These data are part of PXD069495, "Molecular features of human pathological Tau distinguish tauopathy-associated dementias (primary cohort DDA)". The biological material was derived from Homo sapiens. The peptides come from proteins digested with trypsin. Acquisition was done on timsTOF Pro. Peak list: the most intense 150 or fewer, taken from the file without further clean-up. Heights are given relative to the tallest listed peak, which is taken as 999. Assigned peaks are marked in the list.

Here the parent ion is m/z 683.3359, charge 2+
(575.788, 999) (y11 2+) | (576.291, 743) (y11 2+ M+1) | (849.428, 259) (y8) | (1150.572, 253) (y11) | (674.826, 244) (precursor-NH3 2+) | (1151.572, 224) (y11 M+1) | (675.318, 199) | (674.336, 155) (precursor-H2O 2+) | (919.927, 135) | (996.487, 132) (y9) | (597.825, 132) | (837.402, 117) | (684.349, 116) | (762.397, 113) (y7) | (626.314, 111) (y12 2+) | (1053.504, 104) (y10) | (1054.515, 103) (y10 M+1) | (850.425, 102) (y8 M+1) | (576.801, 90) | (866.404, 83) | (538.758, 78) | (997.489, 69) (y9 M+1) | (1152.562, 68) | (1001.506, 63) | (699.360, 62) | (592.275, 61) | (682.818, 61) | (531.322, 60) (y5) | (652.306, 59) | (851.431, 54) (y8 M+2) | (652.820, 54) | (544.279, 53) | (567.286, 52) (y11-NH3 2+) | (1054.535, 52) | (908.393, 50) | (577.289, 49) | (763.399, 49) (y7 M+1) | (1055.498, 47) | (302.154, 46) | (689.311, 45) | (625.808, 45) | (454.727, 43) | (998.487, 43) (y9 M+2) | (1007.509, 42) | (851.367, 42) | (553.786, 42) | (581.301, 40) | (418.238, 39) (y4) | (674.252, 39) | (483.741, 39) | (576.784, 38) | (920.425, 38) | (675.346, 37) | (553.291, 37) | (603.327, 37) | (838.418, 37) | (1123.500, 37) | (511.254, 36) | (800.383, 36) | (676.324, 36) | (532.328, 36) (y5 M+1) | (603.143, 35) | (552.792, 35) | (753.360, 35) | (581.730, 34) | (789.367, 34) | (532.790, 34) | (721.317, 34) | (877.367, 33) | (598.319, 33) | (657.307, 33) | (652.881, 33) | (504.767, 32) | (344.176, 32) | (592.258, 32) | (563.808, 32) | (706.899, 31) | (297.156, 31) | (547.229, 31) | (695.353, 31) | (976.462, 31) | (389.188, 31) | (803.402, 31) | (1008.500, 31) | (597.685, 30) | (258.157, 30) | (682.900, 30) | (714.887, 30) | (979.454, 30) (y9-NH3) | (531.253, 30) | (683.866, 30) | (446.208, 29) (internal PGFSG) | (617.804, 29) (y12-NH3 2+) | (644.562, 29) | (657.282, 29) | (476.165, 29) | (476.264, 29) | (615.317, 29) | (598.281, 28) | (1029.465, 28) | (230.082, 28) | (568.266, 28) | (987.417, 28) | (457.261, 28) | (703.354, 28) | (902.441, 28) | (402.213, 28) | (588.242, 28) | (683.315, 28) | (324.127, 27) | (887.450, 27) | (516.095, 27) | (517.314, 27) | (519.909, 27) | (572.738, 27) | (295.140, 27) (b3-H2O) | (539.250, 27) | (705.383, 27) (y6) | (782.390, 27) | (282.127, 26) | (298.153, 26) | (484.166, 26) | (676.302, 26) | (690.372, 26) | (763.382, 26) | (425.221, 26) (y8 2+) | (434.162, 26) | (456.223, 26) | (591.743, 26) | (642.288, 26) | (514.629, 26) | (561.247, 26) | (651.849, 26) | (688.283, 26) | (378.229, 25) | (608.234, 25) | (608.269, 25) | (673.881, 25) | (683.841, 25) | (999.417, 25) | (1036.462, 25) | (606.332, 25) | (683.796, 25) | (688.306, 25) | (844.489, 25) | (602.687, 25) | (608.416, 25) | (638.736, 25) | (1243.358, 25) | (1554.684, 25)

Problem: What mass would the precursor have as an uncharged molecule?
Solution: 1364.657 Da = 2 × (m/z − 1.00728).

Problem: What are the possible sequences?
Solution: NTPGFSGC(pam)LSGVR
Match confidence: 99%

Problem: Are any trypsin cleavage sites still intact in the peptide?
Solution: Zero.

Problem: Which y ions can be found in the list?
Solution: y4, y5, y6, y7, y8, y9, y10, y11 and y12.

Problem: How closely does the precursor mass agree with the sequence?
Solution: The m/z calculates to 683.3326, so the error is +4.8 ppm.

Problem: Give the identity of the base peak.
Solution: Peak at m/z 575.788, assigned y11 2+: the last 11 residues (PGFSGCLSGVR), charge 2+.